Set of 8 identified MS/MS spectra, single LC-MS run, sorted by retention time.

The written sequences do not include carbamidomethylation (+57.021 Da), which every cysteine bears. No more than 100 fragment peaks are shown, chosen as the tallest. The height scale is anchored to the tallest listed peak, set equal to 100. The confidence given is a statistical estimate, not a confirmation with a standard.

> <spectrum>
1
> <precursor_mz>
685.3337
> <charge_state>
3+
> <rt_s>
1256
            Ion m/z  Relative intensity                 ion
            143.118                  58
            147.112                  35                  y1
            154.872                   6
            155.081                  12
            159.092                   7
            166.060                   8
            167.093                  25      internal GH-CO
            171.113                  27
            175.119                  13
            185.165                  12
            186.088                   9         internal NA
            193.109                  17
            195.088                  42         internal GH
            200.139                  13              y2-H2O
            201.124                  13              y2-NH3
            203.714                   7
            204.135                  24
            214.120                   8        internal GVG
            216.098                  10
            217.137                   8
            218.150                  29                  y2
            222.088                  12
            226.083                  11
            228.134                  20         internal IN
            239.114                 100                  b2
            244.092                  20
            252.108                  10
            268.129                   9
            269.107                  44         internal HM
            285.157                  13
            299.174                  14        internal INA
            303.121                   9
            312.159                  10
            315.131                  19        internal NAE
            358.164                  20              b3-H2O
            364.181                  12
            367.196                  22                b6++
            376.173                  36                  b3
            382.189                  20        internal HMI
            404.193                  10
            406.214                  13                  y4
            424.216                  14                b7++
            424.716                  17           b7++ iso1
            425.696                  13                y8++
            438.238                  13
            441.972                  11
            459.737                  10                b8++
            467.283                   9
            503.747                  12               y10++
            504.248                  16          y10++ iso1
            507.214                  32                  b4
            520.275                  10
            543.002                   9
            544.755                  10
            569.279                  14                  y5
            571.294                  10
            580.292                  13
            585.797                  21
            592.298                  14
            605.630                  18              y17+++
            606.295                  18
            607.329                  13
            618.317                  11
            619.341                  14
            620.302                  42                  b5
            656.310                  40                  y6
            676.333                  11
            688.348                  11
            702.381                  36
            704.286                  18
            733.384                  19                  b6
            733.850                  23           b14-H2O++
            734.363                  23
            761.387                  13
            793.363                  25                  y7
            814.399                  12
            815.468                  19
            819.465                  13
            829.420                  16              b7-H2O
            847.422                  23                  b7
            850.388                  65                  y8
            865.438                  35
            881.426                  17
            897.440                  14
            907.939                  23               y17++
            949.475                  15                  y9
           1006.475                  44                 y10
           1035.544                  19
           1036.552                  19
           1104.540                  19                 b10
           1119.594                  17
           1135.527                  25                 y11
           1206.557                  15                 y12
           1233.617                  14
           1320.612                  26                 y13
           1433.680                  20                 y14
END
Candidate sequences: {"THHMIINAEGVGHSYGMAK as its M+1 isotope": 0.99}
Mods: none
Bond coverage: 16 of 18
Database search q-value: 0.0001
Protein: ATP-dependent 6-phosphofructokinase (pfkA, B0MAK6)
Protein's organism: Anaerostipes caccae

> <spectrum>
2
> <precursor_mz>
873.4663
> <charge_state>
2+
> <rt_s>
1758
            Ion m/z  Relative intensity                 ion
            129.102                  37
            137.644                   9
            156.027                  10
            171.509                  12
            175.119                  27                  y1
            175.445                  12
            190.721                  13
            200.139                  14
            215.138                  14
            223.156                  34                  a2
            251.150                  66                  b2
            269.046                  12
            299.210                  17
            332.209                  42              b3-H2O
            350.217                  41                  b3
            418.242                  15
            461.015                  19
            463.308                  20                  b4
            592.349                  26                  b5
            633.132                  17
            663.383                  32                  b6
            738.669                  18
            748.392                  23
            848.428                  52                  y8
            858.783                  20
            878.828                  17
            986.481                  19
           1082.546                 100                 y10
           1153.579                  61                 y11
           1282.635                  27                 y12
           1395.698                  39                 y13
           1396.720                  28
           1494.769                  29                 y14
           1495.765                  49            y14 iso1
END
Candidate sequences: {"HLVLEAPHPSPFSASR as its M+1 isotope": 0.90}
Mods: none
Bond coverage: 7 of 15
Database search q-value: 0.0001
Protein: Uracil-DNA glycosylase (ung, B0MIJ6)
Protein's organism: Anaerostipes caccae

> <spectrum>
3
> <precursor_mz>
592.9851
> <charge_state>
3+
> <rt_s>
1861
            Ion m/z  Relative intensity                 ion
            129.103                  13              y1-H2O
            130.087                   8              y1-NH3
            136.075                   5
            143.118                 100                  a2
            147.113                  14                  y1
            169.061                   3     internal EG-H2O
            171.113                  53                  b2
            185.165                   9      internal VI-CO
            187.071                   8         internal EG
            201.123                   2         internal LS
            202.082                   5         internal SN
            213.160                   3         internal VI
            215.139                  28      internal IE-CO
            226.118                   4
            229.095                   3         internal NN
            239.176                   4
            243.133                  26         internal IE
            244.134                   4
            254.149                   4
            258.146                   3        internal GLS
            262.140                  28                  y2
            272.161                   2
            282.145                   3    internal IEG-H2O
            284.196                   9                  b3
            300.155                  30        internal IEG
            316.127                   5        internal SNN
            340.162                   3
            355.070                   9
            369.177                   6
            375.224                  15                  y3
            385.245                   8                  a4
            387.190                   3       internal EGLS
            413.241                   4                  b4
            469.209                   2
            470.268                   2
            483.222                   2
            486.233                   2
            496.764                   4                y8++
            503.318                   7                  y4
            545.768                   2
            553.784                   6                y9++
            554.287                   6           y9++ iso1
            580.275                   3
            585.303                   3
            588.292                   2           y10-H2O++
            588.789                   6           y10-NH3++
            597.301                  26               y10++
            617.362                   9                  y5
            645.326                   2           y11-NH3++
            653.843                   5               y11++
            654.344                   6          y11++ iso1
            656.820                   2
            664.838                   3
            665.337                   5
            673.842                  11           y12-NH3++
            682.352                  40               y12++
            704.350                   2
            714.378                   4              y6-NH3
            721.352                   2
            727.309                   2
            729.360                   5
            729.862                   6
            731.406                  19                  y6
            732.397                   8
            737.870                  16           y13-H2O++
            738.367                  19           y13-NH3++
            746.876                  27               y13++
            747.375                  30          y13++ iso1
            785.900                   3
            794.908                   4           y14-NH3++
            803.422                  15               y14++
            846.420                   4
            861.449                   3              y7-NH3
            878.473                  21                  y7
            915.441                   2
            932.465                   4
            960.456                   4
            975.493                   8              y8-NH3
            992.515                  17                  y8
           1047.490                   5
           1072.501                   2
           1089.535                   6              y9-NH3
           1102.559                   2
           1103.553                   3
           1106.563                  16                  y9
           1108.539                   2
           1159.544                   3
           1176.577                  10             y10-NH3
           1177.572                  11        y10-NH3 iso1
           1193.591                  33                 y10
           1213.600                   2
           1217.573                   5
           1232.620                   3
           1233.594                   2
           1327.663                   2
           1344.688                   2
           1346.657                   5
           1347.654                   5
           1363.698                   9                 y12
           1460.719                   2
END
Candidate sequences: {"AVIEGLSNNFNNKLDK as its M+1 isotope": 0.99}
Mods: none
Bond coverage: 14 of 15
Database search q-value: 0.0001
Protein: Glucose-6-phosphate isomerase (pgi, B0MH85)
Protein's organism: Anaerostipes caccae

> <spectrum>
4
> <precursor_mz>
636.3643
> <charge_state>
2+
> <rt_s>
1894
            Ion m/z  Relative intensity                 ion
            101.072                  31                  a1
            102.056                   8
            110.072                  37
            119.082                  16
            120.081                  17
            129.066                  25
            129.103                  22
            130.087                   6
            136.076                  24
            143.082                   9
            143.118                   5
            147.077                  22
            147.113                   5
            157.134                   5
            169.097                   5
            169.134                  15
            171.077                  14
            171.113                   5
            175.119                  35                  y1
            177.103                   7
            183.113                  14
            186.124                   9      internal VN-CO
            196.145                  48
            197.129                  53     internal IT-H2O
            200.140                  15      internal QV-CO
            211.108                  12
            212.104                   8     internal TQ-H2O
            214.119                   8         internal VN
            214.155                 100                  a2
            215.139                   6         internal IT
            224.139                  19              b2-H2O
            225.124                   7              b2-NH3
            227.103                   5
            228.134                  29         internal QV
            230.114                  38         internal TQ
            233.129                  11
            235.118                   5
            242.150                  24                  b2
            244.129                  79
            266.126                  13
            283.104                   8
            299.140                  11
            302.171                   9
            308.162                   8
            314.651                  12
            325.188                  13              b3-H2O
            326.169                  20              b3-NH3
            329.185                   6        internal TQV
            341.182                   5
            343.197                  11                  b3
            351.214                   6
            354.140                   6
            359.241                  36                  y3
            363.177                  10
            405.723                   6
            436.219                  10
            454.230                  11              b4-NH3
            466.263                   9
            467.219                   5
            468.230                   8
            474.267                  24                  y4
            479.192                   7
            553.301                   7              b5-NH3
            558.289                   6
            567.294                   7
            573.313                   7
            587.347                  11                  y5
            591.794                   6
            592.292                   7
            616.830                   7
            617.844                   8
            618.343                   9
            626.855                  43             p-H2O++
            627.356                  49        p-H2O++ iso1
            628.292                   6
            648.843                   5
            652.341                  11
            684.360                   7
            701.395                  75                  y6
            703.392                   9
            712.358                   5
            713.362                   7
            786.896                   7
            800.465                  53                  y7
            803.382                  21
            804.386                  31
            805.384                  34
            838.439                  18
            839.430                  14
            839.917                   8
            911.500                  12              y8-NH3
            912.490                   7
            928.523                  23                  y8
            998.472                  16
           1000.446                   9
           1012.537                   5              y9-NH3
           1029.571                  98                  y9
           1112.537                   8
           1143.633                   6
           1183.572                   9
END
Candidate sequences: {"QITQVNIDAIR as its M+1 isotope": 0.99}
Mods: none
Bond coverage: 8 of 10
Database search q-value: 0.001
Protein: Cof-like hydrolase (ANACAC_00388, B0MA15)
Protein's organism: Anaerostipes caccae

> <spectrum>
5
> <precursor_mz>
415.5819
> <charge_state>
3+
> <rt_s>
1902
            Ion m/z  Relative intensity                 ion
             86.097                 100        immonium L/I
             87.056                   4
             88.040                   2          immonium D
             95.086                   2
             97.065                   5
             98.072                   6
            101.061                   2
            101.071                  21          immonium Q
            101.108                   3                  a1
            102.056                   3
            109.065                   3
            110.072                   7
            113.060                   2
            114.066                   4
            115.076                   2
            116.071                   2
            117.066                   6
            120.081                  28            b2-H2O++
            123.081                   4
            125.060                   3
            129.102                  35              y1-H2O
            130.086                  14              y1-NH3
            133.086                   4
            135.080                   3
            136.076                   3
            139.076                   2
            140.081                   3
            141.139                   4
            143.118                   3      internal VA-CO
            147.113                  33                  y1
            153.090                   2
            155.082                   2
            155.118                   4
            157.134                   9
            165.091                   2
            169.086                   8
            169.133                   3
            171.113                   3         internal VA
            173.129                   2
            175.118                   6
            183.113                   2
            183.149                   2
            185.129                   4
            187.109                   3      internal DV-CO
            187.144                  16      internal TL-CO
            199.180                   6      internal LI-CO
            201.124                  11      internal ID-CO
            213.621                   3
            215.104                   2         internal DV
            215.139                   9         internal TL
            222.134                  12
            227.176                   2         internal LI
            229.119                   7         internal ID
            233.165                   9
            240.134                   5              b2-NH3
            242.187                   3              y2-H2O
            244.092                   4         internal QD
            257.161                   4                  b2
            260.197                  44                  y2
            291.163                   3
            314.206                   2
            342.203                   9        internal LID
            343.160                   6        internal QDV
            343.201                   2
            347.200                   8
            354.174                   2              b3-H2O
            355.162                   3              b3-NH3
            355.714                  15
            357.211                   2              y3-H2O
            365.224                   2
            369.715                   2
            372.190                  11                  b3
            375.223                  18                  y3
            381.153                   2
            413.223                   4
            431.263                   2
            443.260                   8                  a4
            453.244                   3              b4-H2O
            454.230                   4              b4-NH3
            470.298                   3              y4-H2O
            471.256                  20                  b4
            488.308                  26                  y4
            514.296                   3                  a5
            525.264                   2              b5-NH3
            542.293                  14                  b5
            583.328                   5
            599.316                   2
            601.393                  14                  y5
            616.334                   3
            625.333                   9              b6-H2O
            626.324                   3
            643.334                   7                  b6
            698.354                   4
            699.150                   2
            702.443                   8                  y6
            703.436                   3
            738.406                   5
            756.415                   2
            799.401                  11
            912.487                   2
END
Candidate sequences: {"KQDVATLIDLK as its M+1 isotope": 0.99}
Mods: none
Bond coverage: 9 of 10
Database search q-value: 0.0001
Protein: Thiamine pyrophosphate enzyme, central domain protein (ANACAC_03486, B0MIN1)
Protein's organism: Anaerostipes caccae

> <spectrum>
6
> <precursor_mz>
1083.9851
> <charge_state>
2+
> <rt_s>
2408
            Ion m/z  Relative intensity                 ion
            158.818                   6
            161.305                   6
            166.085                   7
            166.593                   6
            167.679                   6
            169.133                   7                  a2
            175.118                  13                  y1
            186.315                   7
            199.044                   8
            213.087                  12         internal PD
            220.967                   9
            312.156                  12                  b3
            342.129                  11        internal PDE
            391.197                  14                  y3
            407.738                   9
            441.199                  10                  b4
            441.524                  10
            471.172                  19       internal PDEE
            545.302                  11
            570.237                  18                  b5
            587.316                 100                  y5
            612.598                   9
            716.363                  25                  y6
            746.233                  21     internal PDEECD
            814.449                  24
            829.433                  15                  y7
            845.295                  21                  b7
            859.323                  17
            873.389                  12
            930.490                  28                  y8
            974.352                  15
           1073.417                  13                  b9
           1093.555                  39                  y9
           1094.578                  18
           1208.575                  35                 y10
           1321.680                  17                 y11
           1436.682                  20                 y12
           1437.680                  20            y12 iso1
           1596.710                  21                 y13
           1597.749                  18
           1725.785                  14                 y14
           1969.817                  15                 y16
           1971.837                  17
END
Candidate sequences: {"VPDEECDLDYTLEPVTDR as its M+1 isotope": 0.99}
Mods: only the fixed ones
Bond coverage: 14 of 17
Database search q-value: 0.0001
Protein: 3-oxoacyl-[acyl-carrier-protein] synthase 2 (fabF, B0MI42)
Protein's organism: Anaerostipes caccae

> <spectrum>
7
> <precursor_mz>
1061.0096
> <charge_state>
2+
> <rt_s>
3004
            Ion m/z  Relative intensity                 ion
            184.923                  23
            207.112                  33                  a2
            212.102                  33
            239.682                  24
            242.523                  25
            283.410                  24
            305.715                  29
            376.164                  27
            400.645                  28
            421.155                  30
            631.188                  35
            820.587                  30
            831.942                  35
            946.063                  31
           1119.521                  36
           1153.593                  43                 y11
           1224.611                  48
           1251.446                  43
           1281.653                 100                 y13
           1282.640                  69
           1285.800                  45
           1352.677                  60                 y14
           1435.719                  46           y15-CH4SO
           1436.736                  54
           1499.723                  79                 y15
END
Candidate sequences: {"YASAEVM[Oxidation]AGAAEIMAYGTAVK as its M+1 isotope": 0.90}
Mods: oxidation on M7
Bond coverage: 4 of 20
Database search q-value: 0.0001
Protein: UPF0145 protein ANACAC_00028 (ANACAC_00028, B0M901)
Protein's organism: Anaerostipes caccae

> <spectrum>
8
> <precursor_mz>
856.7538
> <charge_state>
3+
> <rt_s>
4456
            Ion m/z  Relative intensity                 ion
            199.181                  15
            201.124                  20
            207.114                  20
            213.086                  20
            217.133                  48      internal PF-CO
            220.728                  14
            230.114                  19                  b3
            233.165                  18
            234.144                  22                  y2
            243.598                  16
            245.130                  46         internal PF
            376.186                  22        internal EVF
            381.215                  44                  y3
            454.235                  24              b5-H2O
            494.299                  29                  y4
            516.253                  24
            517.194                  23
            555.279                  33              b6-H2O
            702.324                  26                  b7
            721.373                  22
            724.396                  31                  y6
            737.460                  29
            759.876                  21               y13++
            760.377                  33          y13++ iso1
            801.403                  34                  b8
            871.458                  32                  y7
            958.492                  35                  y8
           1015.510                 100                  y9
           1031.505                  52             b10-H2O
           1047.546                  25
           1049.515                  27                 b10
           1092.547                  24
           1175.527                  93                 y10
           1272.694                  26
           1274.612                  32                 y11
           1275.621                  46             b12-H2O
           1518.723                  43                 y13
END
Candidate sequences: {"TAGLETEVFTPFVCGSFTELFSK as its M+1 isotope": 0.99}
Mods: only the fixed ones
Bond coverage: 13 of 22
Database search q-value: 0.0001
Protein: Uridylate kinase (pyrH, B0MD61)
Protein's organism: Anaerostipes caccae

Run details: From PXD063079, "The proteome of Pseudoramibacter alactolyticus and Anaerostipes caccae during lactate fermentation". The study covers Anaerostipes caccae and Pseudoramibacter alactolyticus. Conditions of this sample: material: cells; time: mid-exponential phase. Proteolytic enzyme: trypsin. Spectra from Q Exactive, fragmentation method HCD.